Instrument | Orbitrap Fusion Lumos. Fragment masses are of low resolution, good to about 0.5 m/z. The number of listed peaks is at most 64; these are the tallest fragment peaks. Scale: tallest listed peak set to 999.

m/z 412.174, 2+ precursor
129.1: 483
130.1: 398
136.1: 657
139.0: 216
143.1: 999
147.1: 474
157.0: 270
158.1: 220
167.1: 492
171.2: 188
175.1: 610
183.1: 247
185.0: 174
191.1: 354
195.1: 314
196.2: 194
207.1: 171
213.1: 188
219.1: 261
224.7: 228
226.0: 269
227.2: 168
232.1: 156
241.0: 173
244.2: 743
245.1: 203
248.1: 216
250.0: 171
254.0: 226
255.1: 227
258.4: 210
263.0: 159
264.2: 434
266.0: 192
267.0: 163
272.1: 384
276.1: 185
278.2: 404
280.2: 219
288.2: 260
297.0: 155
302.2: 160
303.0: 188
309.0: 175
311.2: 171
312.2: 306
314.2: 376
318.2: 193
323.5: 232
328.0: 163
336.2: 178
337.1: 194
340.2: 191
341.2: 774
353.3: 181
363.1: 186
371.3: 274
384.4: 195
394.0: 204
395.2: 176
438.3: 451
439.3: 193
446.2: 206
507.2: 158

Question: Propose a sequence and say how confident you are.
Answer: SMS[Phospho]PPPK
ID confidence: secure

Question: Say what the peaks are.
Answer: 129.1 y(1)-H2O; 147.1 y(1); 191.1 a(2); 219.1 b(2); 244.2 y(2); 288.2 b(3)-H3PO4; 341.2 y(3); 438.3 y(4); 507.2 y(5)-H3PO4

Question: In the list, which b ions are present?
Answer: b2.

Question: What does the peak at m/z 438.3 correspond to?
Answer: m/z: 438.3 | Ion: y(4) | Description: the last 4 residues (PPPK), charge 1+

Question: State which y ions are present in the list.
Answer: y1, y2, y3 and y4.

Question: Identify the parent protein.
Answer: Serine/arginine-rich splicing factor 6 (Srsf6, Q3TWW8), residues 314 to 320.